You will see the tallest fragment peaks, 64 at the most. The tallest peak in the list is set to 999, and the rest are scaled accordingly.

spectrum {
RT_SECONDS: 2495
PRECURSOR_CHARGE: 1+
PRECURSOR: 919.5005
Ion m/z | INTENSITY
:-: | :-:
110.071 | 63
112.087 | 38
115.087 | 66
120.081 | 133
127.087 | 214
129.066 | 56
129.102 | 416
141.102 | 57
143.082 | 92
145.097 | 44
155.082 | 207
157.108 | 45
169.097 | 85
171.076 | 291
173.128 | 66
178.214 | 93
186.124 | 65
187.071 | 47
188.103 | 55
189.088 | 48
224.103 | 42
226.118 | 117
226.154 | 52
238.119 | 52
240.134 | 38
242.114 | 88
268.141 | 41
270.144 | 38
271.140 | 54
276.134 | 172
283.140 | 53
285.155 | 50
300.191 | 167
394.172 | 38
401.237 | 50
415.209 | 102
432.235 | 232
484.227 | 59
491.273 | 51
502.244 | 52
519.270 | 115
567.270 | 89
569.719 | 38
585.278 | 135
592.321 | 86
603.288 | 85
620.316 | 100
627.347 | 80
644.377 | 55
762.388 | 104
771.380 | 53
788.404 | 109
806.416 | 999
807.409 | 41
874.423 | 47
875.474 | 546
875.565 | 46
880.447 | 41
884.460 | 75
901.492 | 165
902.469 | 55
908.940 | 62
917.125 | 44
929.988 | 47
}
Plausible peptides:
* FQRSTPAI | 0.99
PTMs: none
Molecular formula: C41H66N12O12
Error: +1.0 ppm
Intensity explained: 26%
From protein: NADH-cytochrome b5 reductase 3 (CYB5R3, P00387)
Residues the ladder does not order: F1-Q2, P6-A7
Ions assigned: b3 = 432.24 | b2 = 276.13 | y3 = 300.19 | p-H2O = 901.49 | imm(F) = 120.08 | b4 = 519.27 | b7 = 788.40 | b5 = 620.32 | a5 = 592.32 | b5-NH3 = 603.29 | y6-NH3 = 627.35 | p-NH3 = 902.47 | y6 = 644.38 | b7-NH3 = 771.38 | b4-NH3 = 502.24 | a4 = 491.27 | y4 = 401.24 | int. TPA = 270.14 | imm(R-NH3) = 112.09

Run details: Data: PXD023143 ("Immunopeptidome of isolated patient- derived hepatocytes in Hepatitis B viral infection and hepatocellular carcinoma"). The specimen is from Homo sapiens. Sample details: extract: HLA-I bound peptides (immunoprecipitation). These are peptides measured without any protease digest. Acquisition: HCD on Orbitrap Fusion Lumos.